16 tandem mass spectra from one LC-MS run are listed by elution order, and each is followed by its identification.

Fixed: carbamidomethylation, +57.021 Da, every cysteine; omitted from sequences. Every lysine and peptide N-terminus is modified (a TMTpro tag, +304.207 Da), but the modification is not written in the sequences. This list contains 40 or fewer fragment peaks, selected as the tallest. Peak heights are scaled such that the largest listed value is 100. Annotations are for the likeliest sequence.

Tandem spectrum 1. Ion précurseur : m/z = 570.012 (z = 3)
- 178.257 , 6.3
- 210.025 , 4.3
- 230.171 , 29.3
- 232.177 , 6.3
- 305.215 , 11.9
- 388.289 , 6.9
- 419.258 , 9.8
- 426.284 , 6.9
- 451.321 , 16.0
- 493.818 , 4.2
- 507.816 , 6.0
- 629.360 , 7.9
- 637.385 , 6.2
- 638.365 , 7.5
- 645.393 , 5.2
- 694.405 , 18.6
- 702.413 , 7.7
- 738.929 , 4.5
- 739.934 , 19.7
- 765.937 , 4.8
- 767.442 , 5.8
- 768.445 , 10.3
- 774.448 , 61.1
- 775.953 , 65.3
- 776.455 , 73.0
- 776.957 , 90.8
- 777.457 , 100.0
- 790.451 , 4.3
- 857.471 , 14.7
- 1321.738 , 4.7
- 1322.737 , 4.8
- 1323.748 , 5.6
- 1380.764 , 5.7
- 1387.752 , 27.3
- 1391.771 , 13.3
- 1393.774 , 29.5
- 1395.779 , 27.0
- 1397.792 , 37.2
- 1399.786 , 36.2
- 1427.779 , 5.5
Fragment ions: 451.321: y1, 637.385: y3, 694.405: y4, 857.471: y5, 645.393: y6(2+), 419.258: b1, 426.284: b2(2+), 507.816: b3(2+), 629.360: b6(2+), 305.215: cleaved tag
Top hit: NKYGGEK
How sure: probable
Lower-ranked matches: none
Modified residues: only the fixed ones | Elemental formula: C58[13C]21H129N13[15N]6O21 | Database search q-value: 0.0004 | Protein match: Myomesin 2 (Myom2, Q14BI5) | Taxon: Mus musculus

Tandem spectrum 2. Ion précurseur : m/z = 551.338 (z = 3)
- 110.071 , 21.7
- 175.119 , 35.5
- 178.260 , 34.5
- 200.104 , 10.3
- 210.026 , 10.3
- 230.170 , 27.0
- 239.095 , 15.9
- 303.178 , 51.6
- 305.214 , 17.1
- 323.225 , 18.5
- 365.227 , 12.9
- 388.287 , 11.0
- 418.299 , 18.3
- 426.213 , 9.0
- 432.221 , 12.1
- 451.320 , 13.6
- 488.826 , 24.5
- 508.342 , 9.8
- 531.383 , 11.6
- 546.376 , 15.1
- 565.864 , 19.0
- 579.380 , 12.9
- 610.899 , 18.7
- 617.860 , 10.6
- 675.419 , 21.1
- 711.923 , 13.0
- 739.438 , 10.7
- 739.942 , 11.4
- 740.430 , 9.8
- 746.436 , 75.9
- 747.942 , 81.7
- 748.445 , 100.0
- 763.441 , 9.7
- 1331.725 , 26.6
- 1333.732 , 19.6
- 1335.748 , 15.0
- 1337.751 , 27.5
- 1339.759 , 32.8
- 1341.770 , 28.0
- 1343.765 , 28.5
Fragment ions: 175.119: y1, 303.178: y2, 432.221: y3, 617.860: y7(2+), 418.299: b1, 531.383: b2, 546.376: b4(2+), 610.899: b5(2+), 675.419: b6(2+), 305.214: cleaved tag
Top hit: LLQKEEQR
How sure: secure
Lower-ranked matches: none
Modified residues: only the fixed ones | Elemental formula: C60[13C]14H128N16[15N]4O21 | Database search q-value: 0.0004 | Protein match: STE20-like serine/threonine-protein kinase (Slk, O54988) | Taxon: Mus musculus

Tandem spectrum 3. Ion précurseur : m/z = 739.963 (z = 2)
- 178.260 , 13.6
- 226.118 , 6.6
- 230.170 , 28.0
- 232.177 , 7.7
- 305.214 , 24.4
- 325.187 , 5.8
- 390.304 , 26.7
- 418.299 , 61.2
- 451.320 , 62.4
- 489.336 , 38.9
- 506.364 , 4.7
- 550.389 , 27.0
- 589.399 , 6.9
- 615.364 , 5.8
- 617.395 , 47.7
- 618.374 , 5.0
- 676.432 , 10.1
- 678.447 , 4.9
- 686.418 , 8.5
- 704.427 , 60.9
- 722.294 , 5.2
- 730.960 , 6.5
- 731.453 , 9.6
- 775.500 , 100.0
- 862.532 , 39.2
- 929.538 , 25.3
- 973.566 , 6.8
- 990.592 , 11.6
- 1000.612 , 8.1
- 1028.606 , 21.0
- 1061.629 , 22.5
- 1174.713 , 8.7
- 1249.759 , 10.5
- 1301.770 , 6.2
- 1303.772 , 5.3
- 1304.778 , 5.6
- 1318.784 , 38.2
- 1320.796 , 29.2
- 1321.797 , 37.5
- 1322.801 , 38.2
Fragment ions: 451.320: y1, 550.389: y2, 678.447: y3, 775.500: y4, 862.532: y5, 990.592: y6, 1061.629: y7, 418.299: b1, 489.336: b2, 617.395: b3, 704.427: b4, 929.538: b6, 1028.606: b7, 973.566: y6-NH3, 686.418: b4-H2O, 390.304: a1, 589.399: a3, 676.432: a4, 1000.612: a7, 730.960: precursor-H2O(2+), 731.453: precursor-NH3(2+), 226.118: internal PQ, 325.187: internal PQV, 305.214: cleaved tag
Top hit: LAQSPQVK
How sure: secure
Lower-ranked matches: none
Modified residues: only the fixed ones | Elemental formula: C54[13C]14H117N13[15N]4O18 | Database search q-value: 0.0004 | Protein match: Trifunctional purine biosynthetic protein adenosine-3 (Gart, Q64737) | Taxon: Mus musculus

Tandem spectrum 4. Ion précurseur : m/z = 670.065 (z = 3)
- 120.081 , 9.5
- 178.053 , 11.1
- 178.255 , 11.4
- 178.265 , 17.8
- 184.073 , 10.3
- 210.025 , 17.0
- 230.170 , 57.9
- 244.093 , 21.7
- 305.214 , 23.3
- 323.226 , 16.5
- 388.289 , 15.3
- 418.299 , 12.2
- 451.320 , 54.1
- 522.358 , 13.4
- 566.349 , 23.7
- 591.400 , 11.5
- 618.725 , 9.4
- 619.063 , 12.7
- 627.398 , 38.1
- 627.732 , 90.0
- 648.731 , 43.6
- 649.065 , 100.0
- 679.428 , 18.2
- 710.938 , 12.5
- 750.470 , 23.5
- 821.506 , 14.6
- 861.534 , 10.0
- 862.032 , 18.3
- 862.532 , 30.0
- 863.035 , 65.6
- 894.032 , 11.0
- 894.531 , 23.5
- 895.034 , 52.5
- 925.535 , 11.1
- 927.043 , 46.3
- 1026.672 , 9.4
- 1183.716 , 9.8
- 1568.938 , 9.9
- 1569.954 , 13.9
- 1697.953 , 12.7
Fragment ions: 451.320: y1, 522.358: y2, 591.400: y5(2+), 648.731: precursor-CH4SO(3+), 305.214: cleaved tag, 649.065: precursor-CH4SO(3+) 13C
Top hit: M(+15.99)M(+15.99)LDLNKAK
How sure: probable
Lower-ranked matches: none
Modified residues: oxidation on M1 and oxidation on M2 | Elemental formula: C69[13C]21H157N15[15N]6O24S2 | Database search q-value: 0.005 | Protein match: Trifunctional enzyme subunit beta, mitochondrial (Hadhb, Q99JY0) | Taxon: Mus musculus

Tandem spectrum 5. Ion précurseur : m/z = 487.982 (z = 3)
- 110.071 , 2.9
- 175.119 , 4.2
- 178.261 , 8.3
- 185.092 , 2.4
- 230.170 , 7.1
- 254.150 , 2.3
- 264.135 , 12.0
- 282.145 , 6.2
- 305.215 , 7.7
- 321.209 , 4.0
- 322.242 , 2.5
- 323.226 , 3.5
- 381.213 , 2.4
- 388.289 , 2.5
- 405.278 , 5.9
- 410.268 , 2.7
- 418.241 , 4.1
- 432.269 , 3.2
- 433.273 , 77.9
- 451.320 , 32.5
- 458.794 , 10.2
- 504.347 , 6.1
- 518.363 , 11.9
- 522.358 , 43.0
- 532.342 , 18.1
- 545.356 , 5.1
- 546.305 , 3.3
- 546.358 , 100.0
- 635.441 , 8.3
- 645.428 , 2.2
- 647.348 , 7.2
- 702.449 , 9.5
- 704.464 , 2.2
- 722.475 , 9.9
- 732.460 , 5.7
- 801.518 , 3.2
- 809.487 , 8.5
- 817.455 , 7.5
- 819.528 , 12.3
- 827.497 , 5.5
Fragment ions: 451.320: y1, 522.358: y2, 635.441: y3, 722.475: y4, 819.528: y5, 410.268: y5(2+), 458.794: y6(2+), 433.273: b1, 546.358: b2, 827.497: b5, 504.347: y2-H2O, 704.464: y4-H2O, 801.518: y5-H2O, 809.487: b5-H2O, 405.278: a1, 518.363: a2, 185.092: internal PS, 264.135: internal PPS-H2O, 282.145: internal PPS, 305.215: cleaved tag
Top hit: QLPPSIAK
How sure: secure
Lower-ranked matches: none
Modified residues: only the fixed ones | Elemental formula: C55[13C]14H118N12[15N]4O17 | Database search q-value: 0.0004 | Protein match: Ubiquinone biosynthesis monooxygenase COQ6, mitochondrial (Coq6, Q8R1S0) | Taxon: Mus musculus

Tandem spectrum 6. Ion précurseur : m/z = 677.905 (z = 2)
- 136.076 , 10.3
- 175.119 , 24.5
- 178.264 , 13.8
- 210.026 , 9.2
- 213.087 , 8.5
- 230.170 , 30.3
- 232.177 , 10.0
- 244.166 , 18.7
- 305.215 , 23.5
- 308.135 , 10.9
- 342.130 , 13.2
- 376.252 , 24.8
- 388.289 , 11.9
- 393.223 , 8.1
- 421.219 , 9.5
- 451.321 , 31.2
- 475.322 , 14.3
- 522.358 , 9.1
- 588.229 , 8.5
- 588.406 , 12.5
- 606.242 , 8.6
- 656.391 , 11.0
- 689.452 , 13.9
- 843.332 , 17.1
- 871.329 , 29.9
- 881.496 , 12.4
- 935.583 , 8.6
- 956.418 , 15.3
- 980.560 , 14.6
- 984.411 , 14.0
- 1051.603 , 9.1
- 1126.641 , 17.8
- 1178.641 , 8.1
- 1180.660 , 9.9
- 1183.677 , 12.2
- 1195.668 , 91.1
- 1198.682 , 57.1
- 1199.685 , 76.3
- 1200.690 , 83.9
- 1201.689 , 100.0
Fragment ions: 175.119: y1, 376.252: b1, 475.322: b2, 588.406: b3, 689.452: b4, 136.076: immonium Y, 305.215: cleaved tag
Top hit: AVLTVTQYR
How sure: probable
Lower-ranked matches: none
Modified residues: only the fixed ones | Elemental formula: C55[13C]7H104N14[15N]2O17 | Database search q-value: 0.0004 | Protein match: Acyl-CoA dehydrogenase family member 11 (Acad11, Q80XL6) | Taxon: Mus musculus

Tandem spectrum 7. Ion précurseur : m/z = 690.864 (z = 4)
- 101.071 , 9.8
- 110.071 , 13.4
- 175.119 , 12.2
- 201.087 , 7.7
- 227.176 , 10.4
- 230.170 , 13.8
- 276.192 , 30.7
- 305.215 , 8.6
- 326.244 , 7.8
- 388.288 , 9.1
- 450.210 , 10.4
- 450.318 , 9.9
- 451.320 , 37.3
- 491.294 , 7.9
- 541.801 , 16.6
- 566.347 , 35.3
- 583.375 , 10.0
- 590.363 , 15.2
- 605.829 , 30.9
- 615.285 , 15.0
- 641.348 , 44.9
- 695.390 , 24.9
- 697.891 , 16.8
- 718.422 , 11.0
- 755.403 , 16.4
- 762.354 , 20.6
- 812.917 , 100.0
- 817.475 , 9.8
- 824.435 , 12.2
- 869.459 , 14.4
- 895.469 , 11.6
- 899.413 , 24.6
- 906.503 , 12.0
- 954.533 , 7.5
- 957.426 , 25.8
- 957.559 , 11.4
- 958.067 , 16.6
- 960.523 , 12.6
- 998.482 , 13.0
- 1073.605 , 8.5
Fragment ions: 451.320: y1, 566.347: y2, 695.390: y3, 824.435: y4, 895.469: y5, 817.475: b5, 954.533: b6, 541.801: b7(2+), 605.829: b8(2+), 641.348: b9(2+), 697.891: b10(2+), 755.403: b11(2+), 812.917: b12(2+), 869.459: b13(2+), 201.087: internal EA, 101.071: immonium Q, 110.071: immonium H, 305.215: cleaved tag
Top hit: ALQEAHQQALDDLQAEEDK
How sure: secure
Lower-ranked matches: none
Modified residues: only the fixed ones | Elemental formula: C105[13C]14H192N28[15N]4O42 | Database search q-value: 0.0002

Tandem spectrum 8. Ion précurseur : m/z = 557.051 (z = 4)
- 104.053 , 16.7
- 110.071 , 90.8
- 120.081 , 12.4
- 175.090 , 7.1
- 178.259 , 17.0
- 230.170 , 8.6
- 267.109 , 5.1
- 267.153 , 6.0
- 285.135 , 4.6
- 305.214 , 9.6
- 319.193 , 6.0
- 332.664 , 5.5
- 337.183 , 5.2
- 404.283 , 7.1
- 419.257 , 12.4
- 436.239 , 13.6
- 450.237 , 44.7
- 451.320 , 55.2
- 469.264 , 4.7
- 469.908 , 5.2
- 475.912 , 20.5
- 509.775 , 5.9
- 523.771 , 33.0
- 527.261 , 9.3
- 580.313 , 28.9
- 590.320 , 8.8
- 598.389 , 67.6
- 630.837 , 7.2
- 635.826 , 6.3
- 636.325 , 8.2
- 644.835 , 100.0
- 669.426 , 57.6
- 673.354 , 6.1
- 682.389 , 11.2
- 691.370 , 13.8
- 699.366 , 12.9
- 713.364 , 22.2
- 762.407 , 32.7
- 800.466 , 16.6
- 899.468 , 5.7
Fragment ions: 451.320: y1, 598.389: y2, 669.426: y3, 800.466: y4, 469.264: y5(2+), 419.257: b1, 590.320: b3, 691.370: b4, 762.407: b5, 899.468: b6, 450.237: b6(2+), 523.771: b7(2+), 580.313: b8(2+), 644.835: b9(2+), 713.364: b10(2+), 475.912: b10(3+), 673.354: b4-H2O, 635.826: b9-H2O(2+), 636.325: b9-NH3(2+), 267.109: internal EH, 285.135: internal HF, 527.261: internal HFLE, 104.053: immonium M, 110.071: immonium H, 120.081: immonium F, 305.214: cleaved tag
Top hit: NNGTAHFLEHMAFK
How sure: secure
Lower-ranked matches: none
Modified residues: only the fixed ones | Elemental formula: C88[13C]14H155N23[15N]4O26S | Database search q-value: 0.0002 | Protein match: Mitochondrial-processing peptidase subunit beta (Pmpcb, Q9CXT8) | Taxon: Mus musculus

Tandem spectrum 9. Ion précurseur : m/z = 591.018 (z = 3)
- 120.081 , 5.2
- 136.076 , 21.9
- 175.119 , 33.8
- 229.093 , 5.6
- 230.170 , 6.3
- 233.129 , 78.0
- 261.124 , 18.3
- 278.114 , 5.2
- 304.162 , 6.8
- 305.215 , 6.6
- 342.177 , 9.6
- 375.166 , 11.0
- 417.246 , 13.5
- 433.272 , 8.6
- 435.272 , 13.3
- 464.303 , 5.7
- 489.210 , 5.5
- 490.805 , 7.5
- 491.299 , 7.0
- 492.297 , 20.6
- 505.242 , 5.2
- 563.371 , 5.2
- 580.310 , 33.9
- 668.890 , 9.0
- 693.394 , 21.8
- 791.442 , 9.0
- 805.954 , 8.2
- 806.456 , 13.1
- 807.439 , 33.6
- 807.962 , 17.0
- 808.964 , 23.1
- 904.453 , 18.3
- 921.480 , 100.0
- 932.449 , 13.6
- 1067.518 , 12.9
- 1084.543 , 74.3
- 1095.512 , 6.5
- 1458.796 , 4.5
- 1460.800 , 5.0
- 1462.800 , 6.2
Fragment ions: 175.119: y1, 435.272: y3, 791.442: y6, 490.805: b3(2+), 668.890: b6(2+), 120.081: immonium F, 305.215: cleaved tag
Top hit: KQDLQDLFR
How sure: probable
Lower-ranked matches: none
Modified residues: only the fixed ones | Elemental formula: C67[13C]14H133N17[15N]4O22 | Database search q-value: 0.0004 | Protein match: Carnitine O-palmitoyltransferase 1, muscle isoform (Cpt1b, Q924X2) | Taxon: Mus musculus

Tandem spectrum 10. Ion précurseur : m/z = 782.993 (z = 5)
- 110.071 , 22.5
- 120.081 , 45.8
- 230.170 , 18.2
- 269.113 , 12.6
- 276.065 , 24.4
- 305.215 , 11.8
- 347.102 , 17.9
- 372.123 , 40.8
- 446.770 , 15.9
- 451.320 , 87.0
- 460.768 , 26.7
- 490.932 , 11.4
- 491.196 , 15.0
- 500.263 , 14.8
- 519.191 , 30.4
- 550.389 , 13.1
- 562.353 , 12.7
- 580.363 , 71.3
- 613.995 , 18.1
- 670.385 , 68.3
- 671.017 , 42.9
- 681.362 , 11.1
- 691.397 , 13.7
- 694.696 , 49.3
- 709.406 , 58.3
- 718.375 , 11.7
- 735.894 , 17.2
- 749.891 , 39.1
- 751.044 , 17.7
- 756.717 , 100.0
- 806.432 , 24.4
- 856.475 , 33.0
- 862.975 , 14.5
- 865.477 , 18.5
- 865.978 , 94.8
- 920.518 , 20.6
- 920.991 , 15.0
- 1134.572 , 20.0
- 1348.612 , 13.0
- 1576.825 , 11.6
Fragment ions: 451.320: y1, 580.363: y2, 709.406: y3, 856.475: y4, 670.385: b3, 460.768: b5(2+), 681.362: b9(2+), 749.891: b10(2+), 500.263: b10(3+), 806.432: b11(2+), 862.975: b12(2+), 613.995: b13(3+), 671.017: b15(3+), 694.696: b16(3+), 718.375: b17(3+), 1134.572: b18(2+), 756.717: b18(3+), 562.353: y2-H2O, 691.397: y3-H2O, 276.065: internal CD, 347.102: internal CDA, 110.071: immonium H, 120.081: immonium F, 305.215: cleaved tag
Top hit: HIDIHPENTHILDGNAADLQAECDAFEEK
How sure: secure
Lower-ranked matches: none
Modified residues: only the fixed ones | Elemental formula: C156[13C]14H262N42[15N]4O57S | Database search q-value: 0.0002 | Protein match: Glucosamine-6-phosphate deaminase 1 (Gnpda1, O88958) | Taxon: Mus musculus

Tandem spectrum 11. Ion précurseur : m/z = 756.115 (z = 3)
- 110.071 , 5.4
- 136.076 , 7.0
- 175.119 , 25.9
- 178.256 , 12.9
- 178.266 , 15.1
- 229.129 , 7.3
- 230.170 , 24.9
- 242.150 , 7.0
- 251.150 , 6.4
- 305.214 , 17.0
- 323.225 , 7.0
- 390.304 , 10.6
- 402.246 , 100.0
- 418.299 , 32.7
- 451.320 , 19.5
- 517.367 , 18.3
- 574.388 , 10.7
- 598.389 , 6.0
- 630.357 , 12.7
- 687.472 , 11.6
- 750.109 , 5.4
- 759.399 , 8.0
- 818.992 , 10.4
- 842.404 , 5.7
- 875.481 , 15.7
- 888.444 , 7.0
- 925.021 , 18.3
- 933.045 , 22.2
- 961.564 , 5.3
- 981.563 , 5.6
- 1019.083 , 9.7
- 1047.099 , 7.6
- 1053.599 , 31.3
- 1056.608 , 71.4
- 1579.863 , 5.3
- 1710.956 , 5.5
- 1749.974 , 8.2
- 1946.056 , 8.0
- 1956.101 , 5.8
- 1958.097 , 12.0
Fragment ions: 175.119: y1, 402.246: y4, 630.357: y6, 759.399: y7, 888.444: y8, 1579.863: y12, 1749.974: y14, 875.481: y14(2+), 925.021: y15(2+), 418.299: b1, 517.367: b2, 574.388: b3, 687.472: b4, 818.992: b10(2+), 933.045: b12(2+), 961.564: b13(2+), 229.129: y2-NH3, 390.304: a1, 750.109: precursor-H2O(3+), 305.214: cleaved tag
Top hit: LVGLTGTKEEIDGVAR
How sure: secure
Lower-ranked matches: none
Modified residues: only the fixed ones | Elemental formula: C87[13C]14H174N22[15N]4O31 | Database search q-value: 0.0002 | Protein match: Protein SCO1 homolog, mitochondrial (Sco1, Q5SUC9) | Taxon: Mus musculus

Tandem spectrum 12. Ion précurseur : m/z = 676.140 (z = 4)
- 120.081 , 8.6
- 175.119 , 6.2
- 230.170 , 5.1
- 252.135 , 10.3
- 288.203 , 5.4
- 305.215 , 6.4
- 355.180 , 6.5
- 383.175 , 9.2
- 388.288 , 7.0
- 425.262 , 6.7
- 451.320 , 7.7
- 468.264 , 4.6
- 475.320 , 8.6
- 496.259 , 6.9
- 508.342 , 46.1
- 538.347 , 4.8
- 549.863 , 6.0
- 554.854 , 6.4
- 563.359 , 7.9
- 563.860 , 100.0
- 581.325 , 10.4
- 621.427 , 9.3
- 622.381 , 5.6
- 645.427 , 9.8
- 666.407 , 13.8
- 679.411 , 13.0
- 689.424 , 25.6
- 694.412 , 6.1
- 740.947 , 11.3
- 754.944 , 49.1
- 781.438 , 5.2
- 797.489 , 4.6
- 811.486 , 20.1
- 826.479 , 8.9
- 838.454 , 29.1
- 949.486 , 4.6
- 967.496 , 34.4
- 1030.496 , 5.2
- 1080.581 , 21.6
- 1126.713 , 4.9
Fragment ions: 175.119: y1, 288.203: y2, 425.262: y3, 538.347: y4, 666.407: y5, 781.438: y6, 838.454: y7, 967.496: y8, 1080.581: y9, 581.325: b2, 694.412: b3, 1126.713: b4, 563.860: b4(2+), 689.424: b7(2+), 754.944: b8(2+), 811.486: b9(2+), 949.486: y8-H2O, 554.854: b4-H2O(2+), 252.135: internal PPG, 383.175: internal PPGM, 496.259: internal PPGMI, 120.081: immonium F, 305.215: cleaved tag
Top hit: FEIKPPGMIIEGDQLHIR
How sure: secure
Lower-ranked matches: none
Modified residues: only the fixed ones | Elemental formula: C111[13C]14H203N27[15N]4O32S | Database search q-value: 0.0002 | Protein match: Platelet endothelial cell adhesion molecule (Pecam1, Q08481) | Taxon: Mus musculus

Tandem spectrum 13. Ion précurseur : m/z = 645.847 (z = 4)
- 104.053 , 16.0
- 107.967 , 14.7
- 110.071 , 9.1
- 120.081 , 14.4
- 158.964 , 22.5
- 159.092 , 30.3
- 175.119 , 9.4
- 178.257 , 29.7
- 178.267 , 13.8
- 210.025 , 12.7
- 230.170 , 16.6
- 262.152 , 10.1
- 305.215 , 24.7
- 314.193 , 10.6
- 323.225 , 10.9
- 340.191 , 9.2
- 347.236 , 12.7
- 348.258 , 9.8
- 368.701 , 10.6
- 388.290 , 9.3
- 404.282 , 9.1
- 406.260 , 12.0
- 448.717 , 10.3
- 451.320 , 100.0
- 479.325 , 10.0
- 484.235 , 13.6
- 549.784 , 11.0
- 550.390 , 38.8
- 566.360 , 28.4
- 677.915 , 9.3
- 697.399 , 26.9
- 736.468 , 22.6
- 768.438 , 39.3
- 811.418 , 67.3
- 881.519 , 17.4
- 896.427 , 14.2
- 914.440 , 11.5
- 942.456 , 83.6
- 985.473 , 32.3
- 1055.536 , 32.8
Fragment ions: 451.320: y1, 550.390: y2, 736.468: y3, 406.260: b1, 914.440: b6, 985.473: b7, 896.427: b6-H2O, 120.081: immonium F, 159.092: immonium W, 305.215: cleaved tag
Top hit: TFGCGSAIASSSLATEWVK
How sure: probable
Lower-ranked matches: none
Modified residues: only the fixed ones | Elemental formula: C102[13C]14H184N24[15N]4O35S | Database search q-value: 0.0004 | Protein match: Iron-sulfur cluster assembly enzyme ISCU (Iscu, Q9D7P6) | Taxon: Mus musculus

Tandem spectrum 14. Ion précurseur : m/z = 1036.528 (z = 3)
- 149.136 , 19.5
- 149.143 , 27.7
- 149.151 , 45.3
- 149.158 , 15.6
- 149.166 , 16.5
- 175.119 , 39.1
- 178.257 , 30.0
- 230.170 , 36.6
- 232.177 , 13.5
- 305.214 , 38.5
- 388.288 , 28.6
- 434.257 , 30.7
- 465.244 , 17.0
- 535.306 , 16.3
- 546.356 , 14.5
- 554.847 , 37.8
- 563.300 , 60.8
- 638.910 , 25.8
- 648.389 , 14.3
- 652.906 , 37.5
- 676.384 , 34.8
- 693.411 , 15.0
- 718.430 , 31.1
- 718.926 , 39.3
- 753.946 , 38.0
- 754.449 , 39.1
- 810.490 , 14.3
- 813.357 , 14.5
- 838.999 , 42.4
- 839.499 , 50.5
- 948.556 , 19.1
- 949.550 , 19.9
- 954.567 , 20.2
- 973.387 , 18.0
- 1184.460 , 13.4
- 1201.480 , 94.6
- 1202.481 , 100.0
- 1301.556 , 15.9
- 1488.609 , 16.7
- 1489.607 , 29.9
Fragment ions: 175.119: y1, 813.357: y6, 973.387: y7, 1201.480: y9, 1488.609: y12, 434.257: b1, 563.300: b2, 676.384: b3, 554.847: b4(2+), 652.906: b6(2+), 718.430: b7(2+), 753.946: b8(2+), 810.490: b9(2+), 838.999: b10(2+), 1184.460: y9-NH3, 535.306: a2, 648.389: a3, 305.214: cleaved tag, 718.926: b7(2+) 13C, 754.449: b8(2+) 13C, 839.499: b10(2+) 13C, 1202.481: y9 13C, 1489.607: y12 13C
Top hit: EEIKPVMALGMVPMCSYQMER
How sure: secure
Lower-ranked matches: none
Modified residues: only the fixed ones | Elemental formula: C122[13C]14H225N29[15N]4O38S5 | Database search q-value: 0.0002 | Protein match: Carnitine O-palmitoyltransferase 1, muscle isoform (Cpt1b, Q924X2) | Taxon: Mus musculus

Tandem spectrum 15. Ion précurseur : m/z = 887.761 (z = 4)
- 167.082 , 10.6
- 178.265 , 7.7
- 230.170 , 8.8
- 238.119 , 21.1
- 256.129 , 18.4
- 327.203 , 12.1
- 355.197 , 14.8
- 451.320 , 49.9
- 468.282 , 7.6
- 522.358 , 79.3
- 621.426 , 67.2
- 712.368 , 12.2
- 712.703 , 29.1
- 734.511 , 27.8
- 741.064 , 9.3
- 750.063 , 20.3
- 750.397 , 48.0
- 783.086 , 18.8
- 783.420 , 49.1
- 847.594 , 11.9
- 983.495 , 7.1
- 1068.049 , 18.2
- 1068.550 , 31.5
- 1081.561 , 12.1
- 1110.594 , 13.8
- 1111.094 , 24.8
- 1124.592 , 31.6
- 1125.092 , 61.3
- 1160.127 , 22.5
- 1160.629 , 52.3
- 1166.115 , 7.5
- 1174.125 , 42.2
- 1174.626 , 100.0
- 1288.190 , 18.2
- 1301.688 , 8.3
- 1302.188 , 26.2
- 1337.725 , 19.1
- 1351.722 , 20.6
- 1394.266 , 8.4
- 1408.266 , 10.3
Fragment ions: 451.320: y1, 522.358: y2, 621.426: y3, 734.511: y4, 847.594: y5, 1081.561: b7, 1068.049: b16(2+), 712.368: b16(3+), 1124.592: b17(2+), 750.063: b17(3+), 1174.125: b18(2+), 783.086: b18(3+), 1301.688: b21(2+), 238.119: internal PSA-H2O, 256.129: internal PSA, 355.197: internal VPSA, 468.282: internal PSAVL, 712.703: b16(3+) 13C, 750.397: b17(3+) 13C, 783.420: b18(3+) 13C, 1068.550: b16(2+) 13C, 1125.092: b17(2+) 13C, 1174.626: b18(2+) 13C
Top hit: RAFSEADMERPLQELGLVPSAVLIVAK
How sure: probable
Lower-ranked matches: none
Modified residues: only the fixed ones | Elemental formula: C147[13C]14H269N37[15N]4O45S | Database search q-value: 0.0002 | Protein match: UBX domain-containing protein 1 (Ubxn1, Q922Y1) | Taxon: Mus musculus

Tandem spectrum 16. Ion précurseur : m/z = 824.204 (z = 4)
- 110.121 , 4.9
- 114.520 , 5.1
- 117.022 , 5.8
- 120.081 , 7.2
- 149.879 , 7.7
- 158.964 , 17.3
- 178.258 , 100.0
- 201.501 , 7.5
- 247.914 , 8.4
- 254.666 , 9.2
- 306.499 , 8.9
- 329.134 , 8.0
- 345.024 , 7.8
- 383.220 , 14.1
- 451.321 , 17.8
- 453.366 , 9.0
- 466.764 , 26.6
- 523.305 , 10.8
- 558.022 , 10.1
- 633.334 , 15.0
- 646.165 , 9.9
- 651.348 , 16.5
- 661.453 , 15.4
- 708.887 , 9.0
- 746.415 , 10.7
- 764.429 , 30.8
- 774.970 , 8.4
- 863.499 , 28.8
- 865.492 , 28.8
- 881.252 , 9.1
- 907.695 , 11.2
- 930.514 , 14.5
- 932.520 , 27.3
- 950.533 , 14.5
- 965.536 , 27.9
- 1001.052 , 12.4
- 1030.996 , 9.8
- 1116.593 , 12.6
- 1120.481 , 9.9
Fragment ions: 451.321: y1, 661.453: y3, 865.492: y12(2+), 965.536: y14(2+), 1001.052: y15(2+), 651.348: b4, 764.429: b5, 863.499: b6, 950.533: b7, 633.334: b4-H2O, 746.415: b5-H2O, 932.520: b7-H2O, 120.081: immonium F
Top hit: MGASLVSIETAAESSFLSYRVEPLK
How sure: probable
Lower-ranked matches: none
Modified residues: only the fixed ones | Elemental formula: C135[13C]14H243N31[15N]4O45S | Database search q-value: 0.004 | Protein match: Macrophage mannose receptor 1 (Mrc1, Q61830) | Taxon: Mus musculus

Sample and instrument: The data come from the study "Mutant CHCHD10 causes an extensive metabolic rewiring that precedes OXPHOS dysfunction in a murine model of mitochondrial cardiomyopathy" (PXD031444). The sample under study is from Mus musculus. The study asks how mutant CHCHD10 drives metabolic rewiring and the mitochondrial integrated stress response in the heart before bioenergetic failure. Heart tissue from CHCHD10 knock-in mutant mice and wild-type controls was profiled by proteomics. Sample conditions: material: heart. Proteolytic enzyme: trypsin. Instrument = Orbitrap Fusion Lumos; fragmentation = HCD.